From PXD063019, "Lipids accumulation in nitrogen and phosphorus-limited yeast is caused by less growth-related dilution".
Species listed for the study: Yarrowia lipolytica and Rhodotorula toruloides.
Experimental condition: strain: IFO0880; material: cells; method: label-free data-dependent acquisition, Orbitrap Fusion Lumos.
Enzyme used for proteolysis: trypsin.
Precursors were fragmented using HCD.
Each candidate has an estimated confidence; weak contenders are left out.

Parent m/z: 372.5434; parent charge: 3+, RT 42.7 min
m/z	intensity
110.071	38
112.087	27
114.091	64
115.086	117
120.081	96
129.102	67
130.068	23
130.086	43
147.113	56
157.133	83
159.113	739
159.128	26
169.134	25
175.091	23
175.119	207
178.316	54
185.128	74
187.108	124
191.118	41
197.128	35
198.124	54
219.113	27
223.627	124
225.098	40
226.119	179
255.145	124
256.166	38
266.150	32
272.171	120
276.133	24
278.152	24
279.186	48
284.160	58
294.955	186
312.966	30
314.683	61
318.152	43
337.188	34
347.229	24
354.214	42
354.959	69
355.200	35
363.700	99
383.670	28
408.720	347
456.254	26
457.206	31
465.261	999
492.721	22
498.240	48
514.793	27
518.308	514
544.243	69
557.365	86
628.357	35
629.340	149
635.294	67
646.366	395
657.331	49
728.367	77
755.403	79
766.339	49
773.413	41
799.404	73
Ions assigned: 112.087: imm. R-NH3, 157.133: internal-LA-CO, 159.113: a2, 175.119: y1, 185.128: internal-LA, 187.108: b2, 223.627: y3++, 256.166: internal-LAA, 408.720: y7++, 456.254: y8-H2O++, 465.261: y8++, 514.793: y9++, 544.243: y4-NH3, 657.331: y5-NH3, 728.367: y6-NH3, 799.404: y7-NH3
Match: SVLAALDRDR
Conf.: firm
Alternatives: nothing close
Mods: none; Chemical formula: C46H82N16O16; Calculated mass: 1114.6095 Da; Mass error: -1.0 ppm; Share of listed intensity explained: 46%; Neutral mass: 1114.608 Da